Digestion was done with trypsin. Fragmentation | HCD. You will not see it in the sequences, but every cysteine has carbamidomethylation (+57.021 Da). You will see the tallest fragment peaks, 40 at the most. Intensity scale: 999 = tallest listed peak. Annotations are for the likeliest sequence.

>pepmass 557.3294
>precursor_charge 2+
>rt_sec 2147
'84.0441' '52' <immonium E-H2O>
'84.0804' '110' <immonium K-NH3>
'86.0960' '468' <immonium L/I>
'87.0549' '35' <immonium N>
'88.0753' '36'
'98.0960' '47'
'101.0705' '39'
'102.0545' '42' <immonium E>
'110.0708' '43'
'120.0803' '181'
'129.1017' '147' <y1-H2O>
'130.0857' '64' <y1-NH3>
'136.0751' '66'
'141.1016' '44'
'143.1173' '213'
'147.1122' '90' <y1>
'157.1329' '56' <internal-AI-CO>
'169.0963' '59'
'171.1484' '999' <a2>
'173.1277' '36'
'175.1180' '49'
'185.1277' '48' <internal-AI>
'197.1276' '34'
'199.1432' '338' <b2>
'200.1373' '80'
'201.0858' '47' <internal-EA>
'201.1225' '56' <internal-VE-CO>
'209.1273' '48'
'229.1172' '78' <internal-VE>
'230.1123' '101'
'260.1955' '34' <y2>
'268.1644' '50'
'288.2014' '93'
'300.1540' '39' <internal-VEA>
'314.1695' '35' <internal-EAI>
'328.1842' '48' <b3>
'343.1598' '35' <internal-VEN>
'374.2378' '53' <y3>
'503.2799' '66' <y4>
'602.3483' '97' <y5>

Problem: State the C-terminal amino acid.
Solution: K, lysine.

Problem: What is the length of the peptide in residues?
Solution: Residues: 10.

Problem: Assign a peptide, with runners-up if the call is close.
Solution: VVEAIVENLK - almost certain

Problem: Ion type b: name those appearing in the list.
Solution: b2 and b3.